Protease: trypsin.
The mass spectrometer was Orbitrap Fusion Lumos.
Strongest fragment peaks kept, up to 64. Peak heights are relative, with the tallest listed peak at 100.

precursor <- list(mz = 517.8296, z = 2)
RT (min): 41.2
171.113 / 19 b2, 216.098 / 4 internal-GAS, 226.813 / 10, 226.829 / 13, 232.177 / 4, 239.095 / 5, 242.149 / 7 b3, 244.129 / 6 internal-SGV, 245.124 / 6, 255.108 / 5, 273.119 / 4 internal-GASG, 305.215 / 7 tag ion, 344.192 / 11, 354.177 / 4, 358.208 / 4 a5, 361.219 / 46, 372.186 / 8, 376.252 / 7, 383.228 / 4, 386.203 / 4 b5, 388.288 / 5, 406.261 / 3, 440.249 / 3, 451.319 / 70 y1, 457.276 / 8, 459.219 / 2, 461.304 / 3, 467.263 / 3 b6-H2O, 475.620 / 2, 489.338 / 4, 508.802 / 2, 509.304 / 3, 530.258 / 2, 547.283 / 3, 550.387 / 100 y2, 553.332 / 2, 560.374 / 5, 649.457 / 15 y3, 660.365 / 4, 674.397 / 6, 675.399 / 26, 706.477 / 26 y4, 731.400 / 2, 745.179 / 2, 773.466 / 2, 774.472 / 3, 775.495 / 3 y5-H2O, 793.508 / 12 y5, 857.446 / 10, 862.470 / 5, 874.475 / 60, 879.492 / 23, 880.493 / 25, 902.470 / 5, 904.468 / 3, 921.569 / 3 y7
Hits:
1) LGASGVVK(+304.21) - 0.99
Chemical formula: C40[13C]7H84N10[15N]2O13; Calculated mass: 1033.6456 Da; Share of listed intensity explained: 45%; Bond coverage: 7 of 7; Observed mass: 1033.645 Da; Residues the ladder does not order: none